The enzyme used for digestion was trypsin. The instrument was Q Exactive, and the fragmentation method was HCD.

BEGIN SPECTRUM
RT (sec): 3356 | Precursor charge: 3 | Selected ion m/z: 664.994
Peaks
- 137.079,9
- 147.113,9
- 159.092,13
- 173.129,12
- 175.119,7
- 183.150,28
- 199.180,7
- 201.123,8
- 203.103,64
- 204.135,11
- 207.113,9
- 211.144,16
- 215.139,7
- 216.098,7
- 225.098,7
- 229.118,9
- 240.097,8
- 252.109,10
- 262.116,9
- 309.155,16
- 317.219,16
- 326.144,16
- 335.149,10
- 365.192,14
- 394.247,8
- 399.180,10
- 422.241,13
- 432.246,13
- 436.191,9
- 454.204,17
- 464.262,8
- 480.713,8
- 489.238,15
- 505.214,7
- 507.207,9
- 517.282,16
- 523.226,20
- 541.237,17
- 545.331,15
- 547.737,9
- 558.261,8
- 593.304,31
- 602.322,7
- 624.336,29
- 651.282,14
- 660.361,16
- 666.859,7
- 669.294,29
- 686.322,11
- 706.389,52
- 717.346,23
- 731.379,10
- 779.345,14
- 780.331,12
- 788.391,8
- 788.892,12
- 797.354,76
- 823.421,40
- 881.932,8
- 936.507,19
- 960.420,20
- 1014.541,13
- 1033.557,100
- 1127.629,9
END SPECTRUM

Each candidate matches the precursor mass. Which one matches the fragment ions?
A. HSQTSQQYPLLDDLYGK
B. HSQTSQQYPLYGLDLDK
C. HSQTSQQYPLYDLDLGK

It's C: HSQTSQQYPLYDLDLGK.

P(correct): 0.99
Annotated peaks: 147.11 y1+ | 183.15 internal-PL-CO | 201.12 internal-DL-CO | 204.14 y2+ | 211.14 internal-PL | 216.10 internal-SQ | 225.10 b2+ | 229.12 internal-DL | 262.12 b5-H2O++ | 317.22 y3+ | 326.14 b6-H2O++ | 335.15 b6++ | 399.18 b7++ | 432.25 y4+ | 436.19 b4-H2O+ | 454.20 b4+ | 480.71 b8++ | 489.24 internal-PLYD | 507.21 internal-YDLD | 517.28 y9++ | 523.23 b5-H2O+ | 541.24 b5+ | 545.33 y5+ | 602.32 internal-PLYDL | 651.28 b6-H2O+ | 660.36 y6+ | 669.29 b6+ | 717.35 internal-PLYDLD | 779.35 b7-H2O+ | 780.33 b7-NH3+ | 797.35 b7+ | 823.42 y7+ | 936.51 y8+ | 960.42 b8+ | 1033.56 y9+